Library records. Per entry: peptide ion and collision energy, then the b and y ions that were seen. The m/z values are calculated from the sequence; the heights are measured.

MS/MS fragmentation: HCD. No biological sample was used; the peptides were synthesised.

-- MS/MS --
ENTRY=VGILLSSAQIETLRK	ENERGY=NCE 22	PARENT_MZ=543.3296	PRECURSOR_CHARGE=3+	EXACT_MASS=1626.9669
MZ, abundance, label
157.097, 40, b2
270.181, 180, b3
383.265, 90, b4
479.788, 20, y8²⁺
496.349, 50, b5
523.304, 70, y9²⁺
566.820, 480, y10²⁺
623.362, 889, y11²⁺
646.388, 10, y5
679.904, 999, y12²⁺
736.446, 200, y13²⁺
764.956, 599, y14²⁺
1132.632, 10, y10

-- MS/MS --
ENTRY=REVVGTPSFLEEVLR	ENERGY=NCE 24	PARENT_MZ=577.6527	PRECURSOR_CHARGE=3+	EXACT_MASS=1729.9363
MZ, abundance, label
175.119, 100, y1
288.203, 100, y2
321.682, 70, b6²⁺
323.182, 20, y5²⁺
370.208, 20, b7²⁺
379.724, 130, y6²⁺
385.219, 30, b3
387.271, 120, y3
413.725, 60, b8²⁺
453.258, 110, y7²⁺
484.288, 100, b4
487.259, 70, b9²⁺
516.314, 370, y4
541.309, 160, b5
543.801, 110, b10²⁺
545.301, 999, y9²⁺
595.824, 20, y10²⁺
608.322, 60, b11²⁺
624.335, 140, y11²⁺
642.357, 949, b6
645.357, 959, y5
672.843, 60, b12²⁺
722.378, 30, b13²⁺
758.441, 519, y6
826.442, 220, b8
905.509, 230, y7
973.510, 320, b9
992.541, 150, y8
1086.594, 50, b10
1089.594, 110, y9

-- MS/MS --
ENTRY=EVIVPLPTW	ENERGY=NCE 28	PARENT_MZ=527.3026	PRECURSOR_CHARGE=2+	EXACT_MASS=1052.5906
MZ, abundance, label
205.097, 559, y1
229.118, 410, b2
306.145, 240, y2
342.202, 539, b3
403.198, 999, y3
441.271, 310, b4
538.324, 90, b5
613.334, 380, y5
651.408, 210, b6
712.403, 140, y6
849.508, 70, b8

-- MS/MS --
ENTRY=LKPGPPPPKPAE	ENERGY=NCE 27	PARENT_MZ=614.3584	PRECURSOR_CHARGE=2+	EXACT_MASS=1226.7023
MZ, abundance, label
148.060, 20, y1
242.186, 120, b2
316.150, 110, y3
416.732, 230, y8²⁺
445.243, 20, y9²⁺
493.769, 999, y10²⁺
540.832, 20, b11²⁺
557.816, 40, y11²⁺
638.351, 40, y6
735.404, 90, y7
832.456, 70, y8
889.478, 40, y9
912.567, 100, b9
986.531, 420, y10

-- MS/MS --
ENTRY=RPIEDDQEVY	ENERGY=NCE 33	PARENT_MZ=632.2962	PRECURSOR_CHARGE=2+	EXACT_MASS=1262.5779
MZ, abundance, label
182.081, 210, y1
254.161, 40, b2
281.150, 90, y2
363.674, 40, b6²⁺
367.245, 60, b3
427.704, 50, b7²⁺
492.225, 80, b8²⁺
496.288, 60, b4
541.759, 10, b9²⁺
611.315, 80, b5
726.342, 260, b6
854.400, 320, b7
983.443, 999, b8
1082.511, 140, b9

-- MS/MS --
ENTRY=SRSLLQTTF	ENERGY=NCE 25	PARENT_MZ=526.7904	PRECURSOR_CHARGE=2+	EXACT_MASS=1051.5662
MZ, abundance, label
166.086, 740, y1
244.140, 37, b2
267.134, 654, y2
279.174, 25, b5²⁺
343.203, 148, b6²⁺
368.182, 173, y3
393.727, 185, b7²⁺
444.257, 222, b4
496.240, 86, y4
557.341, 469, b5
609.324, 12, y5
685.399, 999, b6
786.447, 888, b7
887.495, 715, b8

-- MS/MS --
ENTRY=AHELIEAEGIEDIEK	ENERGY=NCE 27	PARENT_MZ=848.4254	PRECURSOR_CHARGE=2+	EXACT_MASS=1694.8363
MZ, abundance, label
147.113, 80, y1
209.103, 999, b2
276.155, 130, y2
338.146, 889, b3
389.239, 90, y3
451.230, 739, b4
504.266, 140, y4
532.275, 10, b10²⁺
564.314, 549, b5
633.309, 130, y5
654.309, 30, b12²⁺
693.357, 330, b6
746.393, 40, y6
764.394, 200, b7
803.415, 370, y7
812.907, 290, y14²⁺
893.436, 230, b8
932.457, 240, y8
950.458, 90, b9
1003.494, 410, y9
1063.542, 90, b10
1132.537, 759, y10
1192.584, 50, b11
1245.621, 500, y11
1307.611, 90, b12
1358.705, 370, y12
1420.695, 40, b13
1487.748, 430, y13
1549.738, 40, b14

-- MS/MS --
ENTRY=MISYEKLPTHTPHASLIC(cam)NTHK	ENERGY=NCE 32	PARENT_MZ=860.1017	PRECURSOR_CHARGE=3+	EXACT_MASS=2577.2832
MZ, abundance, label
147.113, 384, y1
245.132, 768, b2
284.172, 461, y2
332.164, 461, b3
385.219, 154, y3
499.262, 154, y4
532.278, 77, b9²⁺
590.798, 461, y10²⁺
600.808, 77, b10²⁺
624.270, 154, b5
639.325, 538, y11²⁺
659.293, 307, y5
689.848, 77, y12²⁺
752.365, 154, b6
772.377, 230, y6
803.906, 154, b14²⁺
857.428, 999, y15²⁺
865.449, 692, b7
885.461, 154, y7
913.970, 307, y16²⁺
960.506, 230, b17²⁺
972.493, 538, y8
978.018, 307, y17²⁺
1042.539, 154, y18²⁺
1043.530, 692, y9
1124.071, 77, y19²⁺
1167.587, 461, y20²⁺
1180.589, 230, y10
1200.608, 154, b10
1277.642, 922, y11
1301.656, 154, b11
1378.690, 77, y12
1713.849, 154, y15

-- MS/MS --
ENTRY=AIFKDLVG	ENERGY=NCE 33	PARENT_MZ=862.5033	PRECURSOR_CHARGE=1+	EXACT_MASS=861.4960
MZ, abundance, label
175.108, 20, y2
185.128, 300, b2
332.197, 140, b3
460.292, 100, b4
531.314, 250, y5
575.319, 999, b5
678.382, 120, y6
688.403, 599, b6
787.471, 250, b7